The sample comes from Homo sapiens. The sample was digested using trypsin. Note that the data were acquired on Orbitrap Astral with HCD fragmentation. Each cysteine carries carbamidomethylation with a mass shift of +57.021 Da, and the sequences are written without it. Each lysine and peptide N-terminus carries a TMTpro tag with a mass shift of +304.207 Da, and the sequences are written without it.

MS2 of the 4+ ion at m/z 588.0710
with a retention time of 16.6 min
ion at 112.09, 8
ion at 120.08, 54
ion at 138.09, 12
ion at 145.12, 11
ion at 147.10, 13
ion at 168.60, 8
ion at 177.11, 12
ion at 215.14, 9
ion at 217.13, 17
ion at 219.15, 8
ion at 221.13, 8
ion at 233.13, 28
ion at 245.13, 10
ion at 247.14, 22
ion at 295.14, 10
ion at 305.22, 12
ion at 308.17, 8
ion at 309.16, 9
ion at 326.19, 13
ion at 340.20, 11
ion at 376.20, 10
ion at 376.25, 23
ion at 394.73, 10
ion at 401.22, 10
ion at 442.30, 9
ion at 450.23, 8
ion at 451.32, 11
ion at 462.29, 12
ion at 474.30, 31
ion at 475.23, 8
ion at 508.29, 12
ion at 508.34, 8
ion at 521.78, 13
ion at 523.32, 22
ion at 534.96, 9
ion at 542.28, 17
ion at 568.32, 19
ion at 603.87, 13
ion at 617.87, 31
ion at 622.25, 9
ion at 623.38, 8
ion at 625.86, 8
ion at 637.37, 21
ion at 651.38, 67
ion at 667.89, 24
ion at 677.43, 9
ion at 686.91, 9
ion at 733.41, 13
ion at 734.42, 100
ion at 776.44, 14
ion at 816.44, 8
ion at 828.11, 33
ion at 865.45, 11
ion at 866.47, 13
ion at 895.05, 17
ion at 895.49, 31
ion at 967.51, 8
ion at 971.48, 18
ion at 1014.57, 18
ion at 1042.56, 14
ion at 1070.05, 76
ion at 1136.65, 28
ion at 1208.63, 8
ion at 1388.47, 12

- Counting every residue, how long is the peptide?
  Length: 17 residues.

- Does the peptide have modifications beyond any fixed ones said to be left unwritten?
  None to report.

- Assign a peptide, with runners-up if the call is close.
  AFQPFFVELTMPYSVIR
How sure: firm

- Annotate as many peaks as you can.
  112.09 = imm R-NH3 | 120.08 = imm F | 376.25 = b1 | 474.30 = y4 | 523.32 = b2 | 623.38 = a3 | 637.37 = y5 | 651.38 = b3 | 734.42 = y6 | 865.45 = y7 | 895.49 = b5 | 1014.57 = a6 | 1042.56 = b6 | 1208.63 = y10

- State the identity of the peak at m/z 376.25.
  It is b1 at m/z 376.25: the first residue (A), charge 1+.